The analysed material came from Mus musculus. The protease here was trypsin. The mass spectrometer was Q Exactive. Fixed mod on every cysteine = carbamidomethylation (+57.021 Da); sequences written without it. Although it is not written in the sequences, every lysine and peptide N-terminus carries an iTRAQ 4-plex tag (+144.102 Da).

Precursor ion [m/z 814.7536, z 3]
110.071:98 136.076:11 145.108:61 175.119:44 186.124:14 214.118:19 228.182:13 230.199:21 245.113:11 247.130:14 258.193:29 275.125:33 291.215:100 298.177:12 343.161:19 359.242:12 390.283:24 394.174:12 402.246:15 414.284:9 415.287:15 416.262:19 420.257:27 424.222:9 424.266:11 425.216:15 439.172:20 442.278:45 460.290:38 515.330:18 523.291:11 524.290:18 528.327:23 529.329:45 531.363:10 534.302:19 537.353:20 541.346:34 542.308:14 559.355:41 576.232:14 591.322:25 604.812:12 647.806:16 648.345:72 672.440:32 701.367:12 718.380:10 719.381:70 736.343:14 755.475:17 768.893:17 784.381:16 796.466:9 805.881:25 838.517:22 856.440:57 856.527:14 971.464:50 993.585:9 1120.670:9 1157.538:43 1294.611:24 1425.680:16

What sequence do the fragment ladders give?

For precursor m/z 814.7536 and charge 3+: neutral mass 2441.239 Da.

y ladder from the C-terminus, baseline water + proton = 19.018:
y1 291.215: +272.197 = K(+144.10)
y2 420.257: +129.042 = E
y3 534.302: +114.045 = N
y4 591.322: +57.020 = G
y5 648.345: +57.023 = G
y6 719.381: +71.036 = A
y7 856.440: +137.059 = H
y8 971.464: +115.024 = D
y9 1157.538: +186.074 = W
y10 1294.611: +137.073 = H
Delta (MH+ - last y): 1147.64 = a stretch that the mass alone does not identify

Series: b; read from: N-terminus; start: a proton (1.007):
b1 258.193: +257.186 = L/I with the terminal +144.10
b2 359.242: +101.049 = T
b3 460.290: +101.048 = T
b4 559.355: +99.065 = V
b5 672.440: +113.085 = L/I

The complement of y 1294.611 lies 476.20 from b 672.440: a stretch that the mass alone does not identify

What the steps support is LTTVL[476.20 Da]HWDHAGGNEK; they leave the rest open. Read L as L or I.

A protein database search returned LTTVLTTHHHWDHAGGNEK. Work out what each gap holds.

476.20 = TTHH (calculated 476.213)
Its calculated mass is 2441.244 Da, and the precursor gives 2441.239.

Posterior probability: 99%
Ion assignments:
mz,ion
291.215,y1
110.071,imm H
648.345,y5
719.381,y6
145.108,tag ion
856.440,y7
971.464,y8
442.278,b3-H2O
1157.538,y9
559.355,b4
460.290,b3
541.346,b4-H2O
275.125,int HH
672.440,b5
258.193,b1
420.257,y2
591.322,y4
1294.611,y10
230.199,a1
439.172,int HWD
534.302,y3
755.475,b6-H2O
647.806,y10(2+)
402.246,y2-H2O
576.232,int HHWD
856.527,b7-H2O
247.130,int HH-CO
359.242,b2
701.367,y6-H2O
531.363,a4
993.585,b8-H2O